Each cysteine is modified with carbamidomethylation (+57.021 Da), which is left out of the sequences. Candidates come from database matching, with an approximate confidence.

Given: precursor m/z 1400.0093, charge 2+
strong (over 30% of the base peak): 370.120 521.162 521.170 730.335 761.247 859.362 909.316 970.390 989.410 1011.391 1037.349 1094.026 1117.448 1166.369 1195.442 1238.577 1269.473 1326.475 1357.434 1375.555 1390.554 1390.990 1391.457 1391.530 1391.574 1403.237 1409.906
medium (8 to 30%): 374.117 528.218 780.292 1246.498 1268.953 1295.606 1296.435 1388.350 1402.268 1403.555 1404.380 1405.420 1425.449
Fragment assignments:
521.170 → y4
1037.349 → y8
1166.369 → y9 +E
730.335 → b6
859.362 → b7 +E
1117.448 → b9 +EE
1246.498 → b10 +E
1375.555 → b11 +E
1268.953 → b20 2+
1326.475 → b21 2+ +D
374.117 → y3-H2O
761.247 → y6-H2O
970.390 → b8-H2O
1195.442 → b19-H2O 2+
1390.990 → p-H2O 2+
Assignment: KVEEEDEEEEEEEEEEEEEEDE (0.90)
PTMs: none | Chemical formula: C109H159N23O63 | Mass error: +3.4 ppm | Share of listed intensity explained: 44% | Bonds covered: 10 of 21 | Organism: Homo sapiens | Neutral mass: 2798.004 Da | Stretches of unproven order: K1-D6

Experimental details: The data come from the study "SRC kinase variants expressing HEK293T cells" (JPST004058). Sampled organism(s): Homo sapiens. Sample details: strain: HEK293T; material: cell lysate; extract: TiO2 phosphopeptide enrichment; genotype: GFP only (control). Digestion protease: trypsin.